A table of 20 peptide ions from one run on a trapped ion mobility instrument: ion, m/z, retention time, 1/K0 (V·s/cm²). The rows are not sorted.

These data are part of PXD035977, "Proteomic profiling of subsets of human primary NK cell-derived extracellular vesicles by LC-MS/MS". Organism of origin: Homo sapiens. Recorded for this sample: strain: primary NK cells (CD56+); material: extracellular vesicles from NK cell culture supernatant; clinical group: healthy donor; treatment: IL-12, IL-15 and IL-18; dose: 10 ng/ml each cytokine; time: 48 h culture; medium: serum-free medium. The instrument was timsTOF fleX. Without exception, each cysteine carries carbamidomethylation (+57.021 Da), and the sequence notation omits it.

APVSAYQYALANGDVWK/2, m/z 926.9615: 35.8 min, 1/K0 1.134
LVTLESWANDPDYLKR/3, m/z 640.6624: 32.9 min, 1/K0 0.892
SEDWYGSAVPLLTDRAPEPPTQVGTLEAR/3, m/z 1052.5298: 43.5 min, 1/K0 1.108
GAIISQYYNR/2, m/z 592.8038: 18.6 min, 1/K0 0.915
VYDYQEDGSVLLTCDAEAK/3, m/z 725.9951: 30.0 min, 1/K0 1.000
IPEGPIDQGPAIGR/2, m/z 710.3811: 23.4 min, 1/K0 0.985
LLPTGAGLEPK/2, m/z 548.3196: 21.8 min, 1/K0 0.884
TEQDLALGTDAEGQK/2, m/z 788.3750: 16.8 min, 1/K0 1.025
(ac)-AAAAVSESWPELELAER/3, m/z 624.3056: 51.8 min, 1/K0 0.875
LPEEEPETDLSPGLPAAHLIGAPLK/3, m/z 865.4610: 40.9 min, 1/K0 1.059
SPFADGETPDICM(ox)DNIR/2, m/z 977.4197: 27.0 min, 1/K0 1.129
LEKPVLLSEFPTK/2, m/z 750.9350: 29.2 min, 1/K0 1.036
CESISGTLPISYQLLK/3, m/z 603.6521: 42.1 min, 1/K0 0.939
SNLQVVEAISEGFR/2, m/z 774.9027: 40.8 min, 1/K0 1.024
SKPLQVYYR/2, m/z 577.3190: 11.6 min, 1/K0 0.892
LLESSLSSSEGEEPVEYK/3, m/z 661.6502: 25.5 min, 1/K0 0.908
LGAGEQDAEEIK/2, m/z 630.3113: 17.7 min, 1/K0 0.921
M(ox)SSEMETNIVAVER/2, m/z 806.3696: 22.2 min, 1/K0 1.043
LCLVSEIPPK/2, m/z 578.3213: 26.9 min, 1/K0 0.884
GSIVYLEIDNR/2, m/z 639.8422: 29.4 min, 1/K0 0.951